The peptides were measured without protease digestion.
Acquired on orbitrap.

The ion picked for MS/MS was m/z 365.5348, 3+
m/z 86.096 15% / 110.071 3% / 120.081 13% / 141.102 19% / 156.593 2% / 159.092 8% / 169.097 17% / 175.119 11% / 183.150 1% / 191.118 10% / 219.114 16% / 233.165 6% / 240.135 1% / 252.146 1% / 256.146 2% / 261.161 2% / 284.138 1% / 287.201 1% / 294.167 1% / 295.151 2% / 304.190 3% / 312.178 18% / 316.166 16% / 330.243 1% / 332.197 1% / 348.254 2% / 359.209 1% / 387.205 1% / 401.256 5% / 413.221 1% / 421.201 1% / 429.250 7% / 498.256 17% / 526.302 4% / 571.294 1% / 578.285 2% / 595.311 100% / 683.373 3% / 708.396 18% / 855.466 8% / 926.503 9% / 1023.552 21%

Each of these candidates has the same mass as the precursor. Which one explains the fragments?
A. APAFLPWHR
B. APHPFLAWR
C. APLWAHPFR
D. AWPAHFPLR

Result: A, APAFLPWHR.

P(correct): 99%
Fragment annotation: 175.119 (y1+ +R), 312.178 (y2+ +H), 156.593 (y2++), 498.256 (y3+ +W), 595.311 (y4+ +P), 708.396 (y5+ +L), 855.466 (y6+ +F), 926.503 (y7+ +A), 1023.552 (y8+ +P), 169.097 (b2+ +AP), 240.135 (b3+ +A), 387.205 (b4+ +F), 294.167 (y2-H2O+), 295.151 (y2-NH3+), 578.285 (y4-NH3+), 141.102 (a2+), 359.209 (a4+), 191.118 (internal-AF-CO), 219.114 (internal-AF), 233.165 (internal-FL-CO), 256.146 (internal-PW-CO), 261.161 (internal-FL), 284.138 (internal-PW), 316.166 (internal-PAF), 332.197 (internal-AFL), 421.201 (internal-PWH), 429.250 (internal-PAFL), 526.302 (internal-PAFLP), 86.096 (imm L/I), 110.071 (imm H), 120.081 (imm F), 159.092 (imm W)